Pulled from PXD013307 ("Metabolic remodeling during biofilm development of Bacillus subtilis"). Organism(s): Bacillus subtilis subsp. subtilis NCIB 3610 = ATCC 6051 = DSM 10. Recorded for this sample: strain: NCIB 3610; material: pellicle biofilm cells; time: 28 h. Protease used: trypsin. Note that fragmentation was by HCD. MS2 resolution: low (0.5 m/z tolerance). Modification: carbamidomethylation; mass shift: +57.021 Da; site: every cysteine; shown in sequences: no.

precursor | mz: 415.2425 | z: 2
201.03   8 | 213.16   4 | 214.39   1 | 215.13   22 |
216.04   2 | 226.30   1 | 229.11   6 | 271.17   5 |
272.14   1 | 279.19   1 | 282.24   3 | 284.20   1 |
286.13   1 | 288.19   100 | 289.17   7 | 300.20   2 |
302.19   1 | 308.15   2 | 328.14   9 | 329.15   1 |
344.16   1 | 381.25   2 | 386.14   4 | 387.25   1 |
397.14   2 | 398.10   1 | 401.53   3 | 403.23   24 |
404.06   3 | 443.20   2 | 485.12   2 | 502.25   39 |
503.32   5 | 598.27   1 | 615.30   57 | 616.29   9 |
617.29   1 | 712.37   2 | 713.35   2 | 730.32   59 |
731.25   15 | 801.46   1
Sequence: VDIVDLR, probability 99%
Modifications: none
Formula: C36H64N10O12
Matched intensity: 86%
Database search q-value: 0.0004
Source protein: Phosphate import ATP-binding protein PstB 1 (pstB1, P46342)
Taxon: Bacillus subtilis
Neutral mass: 828.470 Da
Explained peaks:
215.13 → b2
271.17 → y2-NH3
288.19 → y2
300.20 → a3
308.15 → y5++
328.14 → b3
386.14 → y3-NH3
387.25 → y3-NH3 isotope
403.23 → y3
404.06 → y3 isotope
502.25 → y4
503.32 → y4 isotope
615.30 → y5
616.29 → y5 isotope
730.32 → y6
731.25 → y6 isotope